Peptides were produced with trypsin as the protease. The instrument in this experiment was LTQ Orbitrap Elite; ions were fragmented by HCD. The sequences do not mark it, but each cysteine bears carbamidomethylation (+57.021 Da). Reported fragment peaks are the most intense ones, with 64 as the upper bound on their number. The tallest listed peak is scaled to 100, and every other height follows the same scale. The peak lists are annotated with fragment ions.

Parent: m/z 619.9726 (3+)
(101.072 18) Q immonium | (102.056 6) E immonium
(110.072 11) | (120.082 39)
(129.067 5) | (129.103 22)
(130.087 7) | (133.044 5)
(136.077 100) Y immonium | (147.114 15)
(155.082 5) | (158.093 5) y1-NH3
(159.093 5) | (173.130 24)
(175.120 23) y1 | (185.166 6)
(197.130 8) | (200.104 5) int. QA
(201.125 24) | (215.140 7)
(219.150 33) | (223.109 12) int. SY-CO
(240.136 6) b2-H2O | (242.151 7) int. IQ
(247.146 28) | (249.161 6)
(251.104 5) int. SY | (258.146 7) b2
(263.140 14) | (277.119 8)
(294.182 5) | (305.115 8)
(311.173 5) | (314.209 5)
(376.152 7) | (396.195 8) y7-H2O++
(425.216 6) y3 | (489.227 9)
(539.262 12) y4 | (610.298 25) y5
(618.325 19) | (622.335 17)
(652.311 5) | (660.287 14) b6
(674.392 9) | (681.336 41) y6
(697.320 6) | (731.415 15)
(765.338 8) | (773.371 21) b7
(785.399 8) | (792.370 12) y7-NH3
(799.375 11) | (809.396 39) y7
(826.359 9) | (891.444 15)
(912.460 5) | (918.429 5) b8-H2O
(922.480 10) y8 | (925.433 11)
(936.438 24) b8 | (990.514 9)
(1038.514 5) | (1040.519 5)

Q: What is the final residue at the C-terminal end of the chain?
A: Arginine, written R.

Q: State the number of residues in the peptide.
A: Residue count: 16.

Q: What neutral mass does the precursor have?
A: 1856.896 Da, found by subtracting 1.00728 from the m/z and multiplying the difference by 3.

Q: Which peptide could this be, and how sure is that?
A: KEDATDLYIQAANSYR (very strong)
Looks chimeric with: VFVCGPPGLYK/2 at m/z 618.83, with y1 147.114; b2 247.146; y6 674.392; y7 731.415; y8 891.444; y9 990.514